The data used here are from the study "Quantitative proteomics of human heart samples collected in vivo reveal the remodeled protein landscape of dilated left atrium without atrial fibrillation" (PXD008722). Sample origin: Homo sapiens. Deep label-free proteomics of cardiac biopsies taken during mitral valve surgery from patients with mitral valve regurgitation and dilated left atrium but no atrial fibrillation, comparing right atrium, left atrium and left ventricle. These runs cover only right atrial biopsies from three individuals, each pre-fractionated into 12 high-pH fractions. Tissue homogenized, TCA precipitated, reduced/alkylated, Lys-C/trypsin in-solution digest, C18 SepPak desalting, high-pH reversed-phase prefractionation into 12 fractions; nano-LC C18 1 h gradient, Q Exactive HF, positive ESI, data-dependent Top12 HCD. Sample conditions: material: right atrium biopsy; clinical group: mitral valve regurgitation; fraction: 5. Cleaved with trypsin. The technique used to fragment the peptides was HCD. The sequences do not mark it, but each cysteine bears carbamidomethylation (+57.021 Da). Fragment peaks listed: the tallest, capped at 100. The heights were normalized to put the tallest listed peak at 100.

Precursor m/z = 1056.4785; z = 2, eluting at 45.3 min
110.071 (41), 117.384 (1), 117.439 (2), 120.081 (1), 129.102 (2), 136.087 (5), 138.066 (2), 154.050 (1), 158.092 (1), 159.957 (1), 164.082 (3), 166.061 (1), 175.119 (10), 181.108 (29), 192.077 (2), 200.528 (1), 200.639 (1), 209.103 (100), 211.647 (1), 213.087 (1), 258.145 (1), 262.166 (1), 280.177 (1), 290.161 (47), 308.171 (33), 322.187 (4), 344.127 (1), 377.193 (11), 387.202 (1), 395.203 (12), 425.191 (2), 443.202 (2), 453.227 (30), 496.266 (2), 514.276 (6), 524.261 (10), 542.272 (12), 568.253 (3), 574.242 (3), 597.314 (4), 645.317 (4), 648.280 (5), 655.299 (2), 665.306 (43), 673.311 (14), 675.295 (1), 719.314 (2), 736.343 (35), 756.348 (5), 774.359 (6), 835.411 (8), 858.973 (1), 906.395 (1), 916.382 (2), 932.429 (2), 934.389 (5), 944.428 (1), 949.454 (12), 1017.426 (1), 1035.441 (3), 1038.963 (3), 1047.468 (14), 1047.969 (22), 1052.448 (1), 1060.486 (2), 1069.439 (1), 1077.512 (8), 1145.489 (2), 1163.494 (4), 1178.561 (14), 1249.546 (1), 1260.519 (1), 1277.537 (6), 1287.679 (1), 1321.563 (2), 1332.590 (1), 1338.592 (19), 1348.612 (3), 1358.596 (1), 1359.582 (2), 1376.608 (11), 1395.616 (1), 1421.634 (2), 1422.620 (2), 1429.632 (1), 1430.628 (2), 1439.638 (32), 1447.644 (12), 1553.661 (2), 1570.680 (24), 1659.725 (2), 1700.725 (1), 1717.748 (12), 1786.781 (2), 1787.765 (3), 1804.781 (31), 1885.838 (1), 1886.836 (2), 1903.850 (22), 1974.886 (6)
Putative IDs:
* HAVSFMTCTQNVAPDMFR | very high, 99%
Modifications: only the fixed ones | Elemental formula: C90H138N26O27S3 | Monoisotopic mass: 2110.9387 Da | Precursor error: +1.8 ppm | Explained intensity: 94% | Cleavages seen: 17 of 17 | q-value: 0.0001 | Source protein: Peptidyl-glycine alpha-amidating monooxygenase (PAM, P19021) | Observed mass: 2110.942 Da
Explained peaks:
175.119,y1
322.187,y2
453.227,y3
568.253,y4
665.306,y5
736.343,y6
835.411,y7
949.454,y8
1077.512,y9
1178.561,y10
1338.592,y11
1439.638,y12
1570.680,y13
1717.748,y14
1804.781,y15
1903.850,y16
1974.886,y17
209.103,b2
308.171,b3
395.203,b4
542.272,b5
673.311,b6
774.359,b7
934.389,b8
1035.441,b9
1163.494,b10
1277.537,b11
1376.608,b12
1447.644,b13
1659.725,b15
158.092,y1-NH3
648.280,y5-NH3
719.314,y6-NH3
932.429,y8-NH3
1060.486,y9-NH3
1321.563,y11-NH3
1421.634,y12-H2O
1422.620,y12-NH3
1553.661,y13-NH3
1700.725,y14-NH3
1786.781,y15-H2O
1787.765,y15-NH3
1885.838,y16-H2O
1886.836,y16-NH3
290.161,b3-H2O
377.193,b4-H2O
524.261,b5-H2O
655.299,b6-H2O
756.348,b7-H2O
916.382,b8-H2O
1017.426,b9-H2O
1145.489,b10-H2O
1260.519,b11-NH3
1358.596,b12-H2O
1359.582,b12-NH3
1429.632,b13-H2O
1430.628,b13-NH3
181.108,a2
280.177,a3
514.276,a5
645.317,a6
906.395,a8
1249.546,a11
1348.612,a12
1047.468,parent-H2O^2
1047.969,parent-NH3^2
213.087,internal-PD
258.145,internal-AVS
344.127,internal-PDM
110.071,imm. H
120.081,imm. F